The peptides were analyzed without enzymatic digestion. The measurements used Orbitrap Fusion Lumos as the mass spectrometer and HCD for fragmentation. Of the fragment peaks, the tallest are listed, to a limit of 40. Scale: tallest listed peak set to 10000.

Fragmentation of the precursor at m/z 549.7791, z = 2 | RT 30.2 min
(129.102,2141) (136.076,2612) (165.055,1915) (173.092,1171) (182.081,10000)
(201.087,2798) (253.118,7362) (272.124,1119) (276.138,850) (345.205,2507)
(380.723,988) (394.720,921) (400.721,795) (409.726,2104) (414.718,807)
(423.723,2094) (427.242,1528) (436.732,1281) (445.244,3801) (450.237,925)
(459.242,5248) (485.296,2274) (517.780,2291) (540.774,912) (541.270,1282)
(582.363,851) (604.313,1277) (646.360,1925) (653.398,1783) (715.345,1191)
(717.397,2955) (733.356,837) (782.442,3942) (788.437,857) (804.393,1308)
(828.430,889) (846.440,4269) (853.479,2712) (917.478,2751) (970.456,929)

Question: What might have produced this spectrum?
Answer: KM[Oxidation]KEIAEAY
Match probability: 98%

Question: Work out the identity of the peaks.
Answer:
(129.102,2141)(unknown) (136.076,2612)(immonium Y) (165.055,1915)(unknown) (173.092,1171)(AE-CO internal) (182.081,10000)(y1+)
(201.087,2798)(AE internal) (253.118,7362)(y2+) (272.124,1119)(AEA internal) (276.138,850)(b2+) (345.205,2507)(unknown)
(380.723,988)(unknown) (394.720,921)(unknown) (400.721,795)(unknown) (409.726,2104)(unknown) (414.718,807)(b7-H2O++)
(423.723,2094)(b7++) (427.242,1528)(unknown) (436.732,1281)(unknown) (445.244,3801)(unknown) (450.237,925)(b8-H2O++)
(459.242,5248)(b8++) (485.296,2274)(unknown) (517.780,2291)(prec-CH4SO++) (540.774,912)(prec-H2O++) (541.270,1282)(prec-NH3++)
(582.363,851)(b5-CH4SO+) (604.313,1277)(unknown) (646.360,1925)(b5+) (653.398,1783)(b6-CH4SO+) (715.345,1191)(unknown)
(717.397,2955)(b6+) (733.356,837)(unknown) (782.442,3942)(b7-CH4SO+) (788.437,857)(unknown) (804.393,1308)(unknown)
(828.430,889)(b7-H2O+) (846.440,4269)(b7+) (853.479,2712)(b8-CH4SO+) (917.478,2751)(b8+) (970.456,929)(y8+)